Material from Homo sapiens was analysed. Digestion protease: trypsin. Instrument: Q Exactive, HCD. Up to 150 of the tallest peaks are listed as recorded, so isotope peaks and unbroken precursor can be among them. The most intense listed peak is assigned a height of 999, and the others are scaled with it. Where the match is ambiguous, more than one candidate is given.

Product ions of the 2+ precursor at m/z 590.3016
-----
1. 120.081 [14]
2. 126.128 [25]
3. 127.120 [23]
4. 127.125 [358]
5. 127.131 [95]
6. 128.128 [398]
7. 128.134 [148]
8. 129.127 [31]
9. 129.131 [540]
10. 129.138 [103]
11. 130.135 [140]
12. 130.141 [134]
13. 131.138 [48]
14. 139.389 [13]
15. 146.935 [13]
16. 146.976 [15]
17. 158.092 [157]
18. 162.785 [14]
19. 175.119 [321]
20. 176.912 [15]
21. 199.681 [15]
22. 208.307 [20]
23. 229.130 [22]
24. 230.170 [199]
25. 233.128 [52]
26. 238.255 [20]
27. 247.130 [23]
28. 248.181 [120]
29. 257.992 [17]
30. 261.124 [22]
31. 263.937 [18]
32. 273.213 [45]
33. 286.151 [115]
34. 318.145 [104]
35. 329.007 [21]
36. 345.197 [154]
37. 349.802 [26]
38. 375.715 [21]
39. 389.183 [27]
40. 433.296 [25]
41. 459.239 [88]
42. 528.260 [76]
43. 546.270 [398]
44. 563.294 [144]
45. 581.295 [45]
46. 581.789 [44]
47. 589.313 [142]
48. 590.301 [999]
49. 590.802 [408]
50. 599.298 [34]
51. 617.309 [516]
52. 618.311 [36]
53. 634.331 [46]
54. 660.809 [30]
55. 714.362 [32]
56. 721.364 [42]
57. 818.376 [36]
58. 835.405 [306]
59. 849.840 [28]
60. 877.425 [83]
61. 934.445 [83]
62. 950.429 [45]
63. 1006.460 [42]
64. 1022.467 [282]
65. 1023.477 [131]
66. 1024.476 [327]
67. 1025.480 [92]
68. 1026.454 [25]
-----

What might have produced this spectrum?
(+229.16)-DNSAPYGAR
Posterior probability: 99%

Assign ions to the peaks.
y1+ (175.12), y5+ (563.29), y6+ (634.33), y7+ (721.36), y8+ (835.41), b1+ (345.20), b2+ (459.24), b3+ (546.27), b4+ (617.31), b5+ (714.36), b6+ (877.43), b7+ (934.45), y1-NH3+ (158.09), y2-NH3+ (229.13), y3-NH3+ (286.15), y8-NH3+ (818.38), b3-H2O+ (528.26), b4-H2O+ (599.30), a4+ (589.31), precursor-H2O++ (581.30), precursor-NH3++ (581.79), precursor++ (590.30), int PY-CO (233.13), int PY (261.12), int PYG (318.15), int APYG (389.18), tag ion (230.17), reporter (126.13), reporter (127.12), reporter (127.13), reporter (127.13), reporter (128.13), reporter (128.13), reporter (129.13), reporter (129.13), reporter (129.14), reporter (130.14), reporter (130.14), reporter (131.14), precursor++ iso1 (590.80), b4+ iso1 (618.31)

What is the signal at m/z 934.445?
The peak at m/z 934.445 is b7+: the first 7 residues (DNSAPYG), charge 1+.

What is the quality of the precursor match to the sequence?
The theoretical m/z is 590.3014, which gives an error of +0.3 ppm.